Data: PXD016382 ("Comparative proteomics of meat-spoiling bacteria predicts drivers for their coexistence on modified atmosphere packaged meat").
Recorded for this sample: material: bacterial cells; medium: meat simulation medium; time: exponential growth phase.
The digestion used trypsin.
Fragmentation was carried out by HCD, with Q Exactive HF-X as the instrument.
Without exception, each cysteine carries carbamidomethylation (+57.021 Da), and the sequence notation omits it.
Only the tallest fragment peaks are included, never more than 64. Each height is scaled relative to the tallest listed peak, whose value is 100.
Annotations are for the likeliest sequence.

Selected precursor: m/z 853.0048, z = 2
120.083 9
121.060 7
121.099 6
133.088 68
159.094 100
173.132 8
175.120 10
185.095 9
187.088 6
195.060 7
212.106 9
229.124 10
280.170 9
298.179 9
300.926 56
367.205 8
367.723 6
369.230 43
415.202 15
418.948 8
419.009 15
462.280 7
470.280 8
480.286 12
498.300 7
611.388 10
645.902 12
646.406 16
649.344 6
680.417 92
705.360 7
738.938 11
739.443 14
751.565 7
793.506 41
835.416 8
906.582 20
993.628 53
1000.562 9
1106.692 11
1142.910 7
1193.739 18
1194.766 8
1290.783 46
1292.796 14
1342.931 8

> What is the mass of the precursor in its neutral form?
That works out to 1703.995 Da: (m/z − 1.00728) × 2.

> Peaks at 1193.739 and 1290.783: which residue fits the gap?
The match is proline (P): gap 97.044, residue mass 97.053.

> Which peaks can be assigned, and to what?
- 175.120: y1 +R
- 369.230: y3 +PP
- 470.280: y4 +T
- 680.417: y6 +PL
- 793.506: y7 +L
- 906.582: y8 +I
- 993.628: y9 +S
- 1106.692: y10 +L
- 1193.739: y11 +S
- 1290.783: y12 +P
- 645.902: y12^2+
- 738.938: y13^2+ +W
- 229.124: b2 +LD
- 415.202: b3 +W
- 185.095: int. PS
- 280.170: int. PSL-H2O
- 298.179: int. PSL
- 498.300: int. PSLSI
- 159.094: immonium W
- 646.406: y12^2+ 13C
- 739.443: y13^2+ 13C

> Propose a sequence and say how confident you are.
LDWPSLSILPLTPPR (strong)

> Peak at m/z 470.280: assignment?
Ion y4 is the peak at m/z 470.280: the last 4 residues (TPPR), charge 1+.